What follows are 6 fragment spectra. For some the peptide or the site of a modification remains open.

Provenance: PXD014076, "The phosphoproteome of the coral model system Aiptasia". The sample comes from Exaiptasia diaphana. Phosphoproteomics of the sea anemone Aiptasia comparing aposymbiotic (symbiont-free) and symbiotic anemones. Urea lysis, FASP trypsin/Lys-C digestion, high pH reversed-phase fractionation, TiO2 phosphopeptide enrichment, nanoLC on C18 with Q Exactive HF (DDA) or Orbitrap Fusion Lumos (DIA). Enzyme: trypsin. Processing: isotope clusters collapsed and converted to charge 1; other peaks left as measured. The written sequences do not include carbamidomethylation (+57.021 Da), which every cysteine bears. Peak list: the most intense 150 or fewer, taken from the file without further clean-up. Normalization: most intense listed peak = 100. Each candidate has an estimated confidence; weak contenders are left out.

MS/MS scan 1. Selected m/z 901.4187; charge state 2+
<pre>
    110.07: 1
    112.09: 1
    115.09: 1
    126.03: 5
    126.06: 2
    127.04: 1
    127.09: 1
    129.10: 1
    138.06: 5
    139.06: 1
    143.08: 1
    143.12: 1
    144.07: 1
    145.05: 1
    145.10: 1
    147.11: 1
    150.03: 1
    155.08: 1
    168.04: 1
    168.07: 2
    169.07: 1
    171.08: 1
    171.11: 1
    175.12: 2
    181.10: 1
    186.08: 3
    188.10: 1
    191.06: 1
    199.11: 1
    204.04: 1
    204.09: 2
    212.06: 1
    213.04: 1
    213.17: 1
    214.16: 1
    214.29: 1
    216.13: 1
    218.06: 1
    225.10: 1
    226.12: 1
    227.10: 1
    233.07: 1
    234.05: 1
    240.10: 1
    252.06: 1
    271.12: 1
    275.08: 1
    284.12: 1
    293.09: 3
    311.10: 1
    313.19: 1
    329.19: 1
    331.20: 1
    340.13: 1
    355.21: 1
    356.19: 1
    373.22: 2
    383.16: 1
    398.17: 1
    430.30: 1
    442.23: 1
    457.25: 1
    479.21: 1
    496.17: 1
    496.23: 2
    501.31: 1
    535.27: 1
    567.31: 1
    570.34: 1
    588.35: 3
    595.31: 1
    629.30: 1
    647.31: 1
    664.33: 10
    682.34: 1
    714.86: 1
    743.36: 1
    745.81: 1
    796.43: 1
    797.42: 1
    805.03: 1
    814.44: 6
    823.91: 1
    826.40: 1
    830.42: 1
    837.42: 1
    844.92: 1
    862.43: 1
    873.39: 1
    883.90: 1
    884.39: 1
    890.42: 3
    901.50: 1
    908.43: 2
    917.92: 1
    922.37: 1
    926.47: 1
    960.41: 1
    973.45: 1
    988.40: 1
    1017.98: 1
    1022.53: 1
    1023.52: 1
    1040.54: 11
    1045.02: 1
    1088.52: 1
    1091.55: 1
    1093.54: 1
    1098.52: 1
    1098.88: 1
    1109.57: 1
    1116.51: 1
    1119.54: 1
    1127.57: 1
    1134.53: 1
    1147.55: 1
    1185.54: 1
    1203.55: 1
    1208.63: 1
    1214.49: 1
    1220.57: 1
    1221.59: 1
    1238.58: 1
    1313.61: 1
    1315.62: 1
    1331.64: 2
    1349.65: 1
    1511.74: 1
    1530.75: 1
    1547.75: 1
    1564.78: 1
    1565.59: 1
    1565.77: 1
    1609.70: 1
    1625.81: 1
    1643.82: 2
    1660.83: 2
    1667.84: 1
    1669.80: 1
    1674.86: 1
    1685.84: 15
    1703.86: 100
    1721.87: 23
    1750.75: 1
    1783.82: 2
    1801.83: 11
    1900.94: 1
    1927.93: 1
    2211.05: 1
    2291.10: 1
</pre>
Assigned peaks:
- 175.12: y1 +R
- 373.22: y3 +PT
- 501.31: y4 +K
- 588.35: y5 +S
- 814.44: y7 +PE
- 1040.54: y9 +PE
- 340.13: b3 +(pyro)-QPM
- 496.23: b4 +R
- 595.31: b5 +V
- 988.40: b8 +S(ph)PE
- 1214.49: b10 +PE
- 355.21: y3-H2O
- 356.19: y3-NH3
- 570.34: y5-H2O
- 796.43: y7-H2O
- 797.42: y7-NH3
- 1022.53: y9-H2O
- 1023.52: y9-NH3
- 1109.57: y10-H3PO4
- 1208.63: y11-H3PO4
- 479.21: b4-NH3
- 664.33: b6-H3PO4
- 890.42: b8-H3PO4
- 1116.51: b10-H3PO4
- 1203.55: b11-H3PO4
- 1331.64: b12-H3PO4
- 714.86: b13-H3PO4²⁺
- 1609.70: b14-H2O
- 181.10: a2
- 567.31: a5
- 960.41: a8
- 1801.83: precursor
- 112.09: Imm-R-NH3
Suggested sequence: (pyro)-QPMRVS(ph)PEPESKPTR
How sure: 99%
Precursor mass error: -0.1 ppm
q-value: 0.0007
Neutral mass: 1800.823 Da

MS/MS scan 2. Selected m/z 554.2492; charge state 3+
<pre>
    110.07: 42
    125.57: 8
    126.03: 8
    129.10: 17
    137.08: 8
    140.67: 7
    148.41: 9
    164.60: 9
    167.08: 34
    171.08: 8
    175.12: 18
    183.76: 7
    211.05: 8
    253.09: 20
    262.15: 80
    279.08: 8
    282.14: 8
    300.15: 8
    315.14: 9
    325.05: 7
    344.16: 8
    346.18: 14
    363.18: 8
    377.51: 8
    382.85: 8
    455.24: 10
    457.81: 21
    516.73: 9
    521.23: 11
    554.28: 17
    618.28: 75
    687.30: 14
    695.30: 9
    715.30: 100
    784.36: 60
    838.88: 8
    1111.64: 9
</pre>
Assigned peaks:
- 175.12: y1 +R
- 262.15: y2 +S
- 521.23: y5 +SGD
- 618.28: y6 +P
- 253.09: b2 +HD
- 687.30: y7-H3PO4
- 344.16: y7-H3PO4²⁺
- 784.36: y8-H3PO4
- 363.18: b3-H2O
- 110.07: Imm-H
Suggested sequence: HDKPTTVPS(ph)PSGDSR
How sure: 99%
Precursor mass error: +0.2 ppm
Neutral mass: 1659.726 Da

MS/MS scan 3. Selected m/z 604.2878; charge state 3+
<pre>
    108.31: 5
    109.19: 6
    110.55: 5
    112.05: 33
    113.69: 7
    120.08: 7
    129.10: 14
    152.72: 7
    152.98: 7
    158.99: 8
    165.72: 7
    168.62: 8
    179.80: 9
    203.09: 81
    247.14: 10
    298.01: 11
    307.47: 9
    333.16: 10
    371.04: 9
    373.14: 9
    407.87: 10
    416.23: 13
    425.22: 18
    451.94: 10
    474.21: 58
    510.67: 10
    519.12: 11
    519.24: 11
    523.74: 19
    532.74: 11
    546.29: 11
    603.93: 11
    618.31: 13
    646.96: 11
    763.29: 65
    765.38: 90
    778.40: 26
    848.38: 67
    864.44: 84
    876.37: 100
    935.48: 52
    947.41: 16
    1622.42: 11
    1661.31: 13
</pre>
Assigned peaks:
- 519.24: y4
- 618.31: y5 +V
- 765.38: y6 +F
- 864.44: y7 +V
- 935.48: y8 +A
- 763.29: b6
- 876.37: b7 +L
- 947.41: b8 +A
- 474.21: b8²⁺
- 523.74: b9²⁺ +V
- 129.10: y1-H2O
- 333.16: b6-H3PO4²⁺
- 373.14: b6-H2O²⁺
- 778.40: b7-H3PO4
- 425.22: b8-H3PO4²⁺
- 848.38: a7
- 247.14: internal VF
- 120.08: Imm-F
Suggested sequence: TRHS(ph)SNLAVFVQEDK
How sure: 45%
Next best: TRHSS(ph)NLAVFVQEDK - 30%; T(ph)RHSSNLAVFVQEDK - 15%
Neutral mass: 1809.842 Da

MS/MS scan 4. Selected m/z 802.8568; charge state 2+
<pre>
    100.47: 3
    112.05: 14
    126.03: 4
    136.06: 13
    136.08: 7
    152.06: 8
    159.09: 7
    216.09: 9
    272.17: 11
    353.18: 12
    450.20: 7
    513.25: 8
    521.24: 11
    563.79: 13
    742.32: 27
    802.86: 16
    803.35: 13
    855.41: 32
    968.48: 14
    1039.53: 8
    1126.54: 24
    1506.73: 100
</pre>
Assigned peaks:
- 513.25: y4
- 742.32: y6 +ND
- 855.41: y7 +I
- 968.48: y8 +L
- 1039.53: y9 +A
- 1126.54: y10 +S
- 563.79: y10²⁺
- 802.86: precursor²⁺
Suggested sequence: (pyro)-QS(ph)TVSALINDSNHR
How sure: 70%
Next best: (pyro)-QST(ph)VSALINDSNHR - 15%
Neutral mass: 1603.699 Da

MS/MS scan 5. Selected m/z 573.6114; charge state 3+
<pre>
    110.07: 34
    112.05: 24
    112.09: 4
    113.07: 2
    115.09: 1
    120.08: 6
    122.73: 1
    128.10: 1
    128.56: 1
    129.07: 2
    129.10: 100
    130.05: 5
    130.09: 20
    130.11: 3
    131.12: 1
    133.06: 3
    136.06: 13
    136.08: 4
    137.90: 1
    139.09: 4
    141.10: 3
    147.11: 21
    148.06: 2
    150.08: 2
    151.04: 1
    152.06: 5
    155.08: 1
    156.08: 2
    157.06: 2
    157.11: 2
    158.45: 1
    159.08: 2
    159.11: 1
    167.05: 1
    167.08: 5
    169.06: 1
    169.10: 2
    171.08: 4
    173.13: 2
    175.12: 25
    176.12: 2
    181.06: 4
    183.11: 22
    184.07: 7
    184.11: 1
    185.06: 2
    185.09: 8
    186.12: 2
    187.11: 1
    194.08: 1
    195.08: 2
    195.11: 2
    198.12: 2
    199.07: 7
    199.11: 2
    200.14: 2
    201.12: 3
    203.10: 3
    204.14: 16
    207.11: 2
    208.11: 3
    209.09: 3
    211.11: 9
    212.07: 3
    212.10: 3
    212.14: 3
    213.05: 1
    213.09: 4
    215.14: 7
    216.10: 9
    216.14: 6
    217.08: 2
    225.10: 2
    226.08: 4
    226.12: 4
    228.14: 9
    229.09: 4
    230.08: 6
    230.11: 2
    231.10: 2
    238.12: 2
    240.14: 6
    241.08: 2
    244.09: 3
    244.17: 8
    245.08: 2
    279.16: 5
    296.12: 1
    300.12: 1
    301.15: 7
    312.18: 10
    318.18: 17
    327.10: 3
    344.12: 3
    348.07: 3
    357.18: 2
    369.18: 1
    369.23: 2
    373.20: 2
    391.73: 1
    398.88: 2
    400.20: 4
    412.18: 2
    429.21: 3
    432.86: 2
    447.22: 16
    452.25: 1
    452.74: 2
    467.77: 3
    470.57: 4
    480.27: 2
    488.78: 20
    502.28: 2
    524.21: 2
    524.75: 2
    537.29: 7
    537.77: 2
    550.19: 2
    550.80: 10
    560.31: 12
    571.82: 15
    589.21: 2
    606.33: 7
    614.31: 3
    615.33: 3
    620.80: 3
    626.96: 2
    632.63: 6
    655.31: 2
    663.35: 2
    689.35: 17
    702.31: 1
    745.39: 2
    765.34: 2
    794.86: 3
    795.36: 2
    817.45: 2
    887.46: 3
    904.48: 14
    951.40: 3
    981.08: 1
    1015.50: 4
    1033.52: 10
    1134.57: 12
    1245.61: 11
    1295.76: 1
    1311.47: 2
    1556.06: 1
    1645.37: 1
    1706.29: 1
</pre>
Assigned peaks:
- 147.11: y1 +K
- 204.14: y2 +G
- 318.18: y3 +N
- 447.22: y4 +E
- 560.31: y5 +I
- 689.35: y6 +E
- 817.45: y7 +K
- 904.48: y8 +S
- 452.74: y8²⁺
- 1033.52: y9 +E
- 1134.57: y10 +T
- 228.14: b2 +LN
- 129.10: y1-H2O
- 130.09: y1-NH3
- 186.12: y2-H2O
- 187.11: y2-NH3
- 301.15: y3-NH3
- 429.21: y4-H2O
- 887.46: y8-NH3
- 1015.50: y9-H2O
- 1245.61: y11-NH3
- 794.86: y14-NH3²⁺
- 211.11: b2-NH3
- 200.14: a2
- 344.12: internal NND
- 357.18: internal IEN
- 130.11: y1-H2O+i
Suggested sequence: LNNDQTESKEIENGK
How sure: 99%
Precursor mass error: +0.3 ppm
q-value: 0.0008
Neutral mass: 1717.812 Da

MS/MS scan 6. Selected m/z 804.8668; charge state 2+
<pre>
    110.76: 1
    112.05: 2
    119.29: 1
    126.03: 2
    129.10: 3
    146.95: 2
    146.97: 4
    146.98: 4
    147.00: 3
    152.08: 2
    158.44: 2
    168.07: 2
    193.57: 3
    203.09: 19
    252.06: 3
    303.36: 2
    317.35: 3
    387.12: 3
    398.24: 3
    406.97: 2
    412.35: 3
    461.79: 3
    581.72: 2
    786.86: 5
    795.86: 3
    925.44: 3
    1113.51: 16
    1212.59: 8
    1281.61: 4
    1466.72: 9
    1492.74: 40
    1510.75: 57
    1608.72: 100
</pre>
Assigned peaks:
- 925.44: y8
- 1113.51: y10 +TS
- 1212.59: y11 +V
- 1281.61: y12-H3PO4
- 398.24: b4-H3PO4
- 795.86: precursor-H2O²⁺
- 1608.72: precursor
Suggested sequence: KTS(ph)VTSTSSQYSPR
How sure: 85%
Next best: KT(ph)SVTSTSSQYSPR - 5%
Precursor mass error: -0.1 ppm
Neutral mass: 1607.719 Da